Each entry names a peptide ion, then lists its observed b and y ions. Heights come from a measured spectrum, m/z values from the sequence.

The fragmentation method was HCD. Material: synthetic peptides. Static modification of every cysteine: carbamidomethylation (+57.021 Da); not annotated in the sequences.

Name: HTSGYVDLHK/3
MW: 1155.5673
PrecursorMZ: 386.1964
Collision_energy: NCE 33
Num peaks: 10
147.113 37 y1+
199.132 9 y3++
239.114 46 b2+
256.645 13 y4++
284.172 65 y2+
383.167 95 b4+
397.256 36 y3+
512.283 100 y4+
546.231 88 b5+
611.351 29 y5+

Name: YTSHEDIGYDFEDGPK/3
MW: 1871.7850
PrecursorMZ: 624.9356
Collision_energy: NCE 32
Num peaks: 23
147.113 4 y1+
244.166 11 y2+
265.118 4 b2+
301.187 55 y3+
346.666 2 y6++
367.143 9 b6++
416.214 18 y4+
489.209 4 b4+
545.257 28 y5+
618.252 7 b5+
692.325 52 y6+
733.279 47 b6+
761.328 4 y13++
804.844 2 y14++
807.352 100 y7+
846.363 15 b7+
855.368 3 y15++
903.384 44 b8+
970.415 19 y8+
1027.437 34 y9+
1066.448 2 b9+
1181.475 7 b10+
1384.590 2 y12+

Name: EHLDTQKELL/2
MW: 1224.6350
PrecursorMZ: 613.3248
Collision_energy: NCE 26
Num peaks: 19
132.102 10 y1+
245.186 28 y2+
267.109 75 b2+
374.229 4 y3+
380.193 34 b3+
426.714 5 b7++
491.235 56 b8++
495.220 12 b4+
502.324 14 y4+
547.777 100 b9++
548.803 27 y9++
630.382 7 y5+
724.326 21 b6+
731.430 15 y6+
846.457 37 y7+
852.421 14 b7+
959.541 52 y8+
981.464 17 b8+
1094.548 7 b9+

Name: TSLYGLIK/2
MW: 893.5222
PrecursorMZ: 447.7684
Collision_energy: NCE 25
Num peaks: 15
147.113 8 y1+
189.087 47 b2+
260.197 6 y2+
302.171 4 b3+
353.729 7 y6++
373.281 1 y3+
397.245 3 y7++
430.302 19 y4+
465.234 1 b4+
522.256 1 b5+
593.366 64 y5+
635.340 1 b6+
706.450 100 y6+
748.424 1 b7+
793.482 39 y7+

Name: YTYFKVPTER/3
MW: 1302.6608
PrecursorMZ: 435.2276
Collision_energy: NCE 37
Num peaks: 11
175.119 28 y1+
251.635 12 y4++
265.118 16 b2+
304.162 4 y2+
365.216 1 y6++
405.209 13 y3+
502.262 100 y4+
520.282 2 y8++
601.330 39 y5+
729.425 29 y6+
876.494 19 y7+

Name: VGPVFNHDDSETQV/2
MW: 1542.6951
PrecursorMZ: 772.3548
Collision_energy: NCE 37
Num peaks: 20
118.086 42 y1+
157.097 33 b2+
246.145 58 y2+
254.150 100 b3+
347.193 22 y3+
353.218 21 b4+
500.287 12 b5+
534.741 4 b10++
599.262 7 b11++
614.330 8 b6+
751.389 37 b7+
866.416 31 b8+
930.380 9 y8+
981.442 41 b9+
1044.423 8 y9+
1068.474 38 b10+
1191.491 8 y10+
1197.517 56 b11+
1298.565 13 b12+
1426.623 4 b13+

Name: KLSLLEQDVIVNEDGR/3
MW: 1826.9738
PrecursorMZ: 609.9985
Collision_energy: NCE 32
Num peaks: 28
175.119 3 y1+
232.140 31 y2+
242.186 3 b2+
278.197 1 b5++
295.630 2 y5++
329.218 2 b3+
342.718 2 b6++
345.164 4 y6++
347.167 12 y3+
401.706 2 y7++
406.747 2 b7++
442.302 9 b4+
464.261 9 b8++
476.210 15 y4+
513.795 2 b9++
555.386 16 b5+
590.253 79 y5+
684.429 14 b6+
689.321 100 y6+
802.405 62 y7+
812.488 5 b7+
827.438 1 b15++
901.474 6 y8+
927.515 61 b8+
1016.501 5 y9+
1026.583 47 b9+
1139.667 17 b10+
1238.735 1 b11+

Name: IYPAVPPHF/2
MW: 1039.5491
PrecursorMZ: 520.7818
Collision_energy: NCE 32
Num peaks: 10
166.086 9 y1+
277.155 7 b2+
303.145 14 y2+
382.708 53 y7++
400.198 9 y3+
464.240 2 y8++
497.251 100 y4+
596.319 15 y5+
667.356 8 y6+
764.409 24 y7+

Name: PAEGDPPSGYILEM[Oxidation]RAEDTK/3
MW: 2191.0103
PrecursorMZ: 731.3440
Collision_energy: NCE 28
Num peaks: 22
147.113 3 y1+
169.097 22 b2+
248.160 26 y2+
298.140 13 b3+
355.161 4 b4+
363.187 2 y3+
470.188 54 b5+
554.769 1 y9++
567.241 1 b6+
719.368 1 y6+
764.869 1 y13++
808.347 2 b9+
813.396 7 y14++
861.922 100 y15++
866.404 2 y7+
919.435 2 y16++
947.946 7 y17++
972.936 9 b18++
995.446 2 y8+
1012.467 11 y18++
1047.986 6 y19++
1108.530 2 y9+